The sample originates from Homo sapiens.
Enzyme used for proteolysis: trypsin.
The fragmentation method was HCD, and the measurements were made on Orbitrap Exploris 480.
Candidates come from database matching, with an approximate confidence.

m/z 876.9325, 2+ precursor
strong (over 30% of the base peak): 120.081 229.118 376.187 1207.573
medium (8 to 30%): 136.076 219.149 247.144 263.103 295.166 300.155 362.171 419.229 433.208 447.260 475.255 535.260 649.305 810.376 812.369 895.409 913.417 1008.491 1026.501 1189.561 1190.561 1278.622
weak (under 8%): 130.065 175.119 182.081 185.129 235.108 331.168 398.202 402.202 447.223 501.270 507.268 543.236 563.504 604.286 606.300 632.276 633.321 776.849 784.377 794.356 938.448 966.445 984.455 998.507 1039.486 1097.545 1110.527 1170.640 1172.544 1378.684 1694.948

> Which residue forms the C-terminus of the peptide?
That is tyrosine (Y).

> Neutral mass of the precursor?
Multiplying (m/z − 1.00728) by 2 gives a neutral mass of 1751.850 Da.

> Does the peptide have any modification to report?
Modifications to report: none.

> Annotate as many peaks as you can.
120.081 = imm(F), 136.076 = imm(Y), 182.081 = y1, 219.149 = int FV-CO, 229.118 = b2, 235.108 = int DF-CO, 247.144 = int FV, 263.103 = int DF, 295.166 = y2, 362.171 = int DFV, 376.187 = b3, 398.202 = int PATGA, 433.208 = int DFVA, 447.260 = a4, 475.255 = b4, 535.260 = int PATGAH, 604.286 = y11^2+, 810.376 = y6, 1039.486 = y9, 1110.527 = y10, 1189.561 = y11-H2O, 1190.561 = y11-NH3, 1207.573 = y11, 1278.622 = y12

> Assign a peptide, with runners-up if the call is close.
LDFVAPATGAHNYTLY 99%

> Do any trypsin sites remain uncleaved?
There are none.